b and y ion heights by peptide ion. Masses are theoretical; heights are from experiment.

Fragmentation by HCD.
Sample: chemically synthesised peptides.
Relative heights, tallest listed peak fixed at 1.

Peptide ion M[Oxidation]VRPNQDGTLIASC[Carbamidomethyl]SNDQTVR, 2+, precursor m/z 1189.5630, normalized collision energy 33
175.119 <0.39> <y1>,
403.212 <0.11> <b3>,
503.294 <1.00> <y4>,
819.396 <0.06> <y7>,
857.393 <0.35> <b7>,
1128.547 <0.08> <b10>

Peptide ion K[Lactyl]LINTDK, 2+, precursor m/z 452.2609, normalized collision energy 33
147.113 <0.31> <y1>,
262.140 <0.25> <y2>,
314.207 <0.30> <b2>,
363.187 <0.33> <y3>,
427.292 <0.13> <b3>,
477.230 <0.45> <y4>,
541.334 <0.02> <b4>,
590.314 <1.00> <y5>,
642.382 <0.01> <b5>,
703.398 <0.56> <y6>,
757.409 <0.01> <b6>

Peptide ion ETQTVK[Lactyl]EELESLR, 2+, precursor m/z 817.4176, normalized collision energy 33
175.119 <0.20> <y1>,
288.203 <0.05> <y2>,
359.156 <0.03> <b3>,
375.235 <0.14> <y3>,
380.198 <0.04> <b6²⁺>,
460.204 <0.06> <b4>,
504.278 <0.10> <y4>,
617.362 <0.13> <y5>,
746.404 <0.17> <y6>,
875.447 <0.50> <y7>,
1075.563 <1.00> <y8>,
1174.631 <0.32> <y9>,
1275.679 <0.36> <y10>,
1403.738 <0.05> <y11>

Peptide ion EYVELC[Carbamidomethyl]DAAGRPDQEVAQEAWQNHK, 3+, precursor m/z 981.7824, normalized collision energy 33
147.113 <0.15> <y1>,
284.172 <0.24> <y2>,
293.113 <1.00> <b2>,
392.182 <0.43> <b3>,
398.215 <0.32> <y3>,
521.224 <0.28> <b4>,
526.273 <0.16> <y4>,
556.268 <0.05> <y9²⁺>,
634.308 <0.09> <b5>,
712.353 <0.19> <y5>,
783.390 <0.28> <y6>,
912.432 <0.27> <y7>,
946.954 <0.23> <y16²⁺>,
982.472 <0.97> <y17²⁺>,
1017.991 <0.45> <y18²⁺>,
1040.491 <0.17> <y8>,
1075.504 <0.34> <y19²⁺>,
1111.528 <0.32> <y9>,
1155.519 <0.71> <y20²⁺>,
1210.596 <0.12> <y10>,
1212.062 <0.60> <y21²⁺>,
1264.563 <0.09> <b11>,
1276.583 <0.38> <y22²⁺>,
1326.117 <0.29> <y23²⁺>,
1467.698 <0.17> <y12>

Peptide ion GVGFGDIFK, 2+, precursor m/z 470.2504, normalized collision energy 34
147.113 <0.37> <y1>,
157.097 <0.46> <b2>,
214.119 <0.09> <b3>,
294.181 <0.69> <y2>,
363.695 <0.03> <y6²⁺>,
407.265 <0.21> <y3>,
522.292 <0.05> <y4>,
579.314 <0.43> <y5>,
646.320 <0.03> <b7>,
726.382 <0.11> <y6>,
783.404 <1.00> <y7>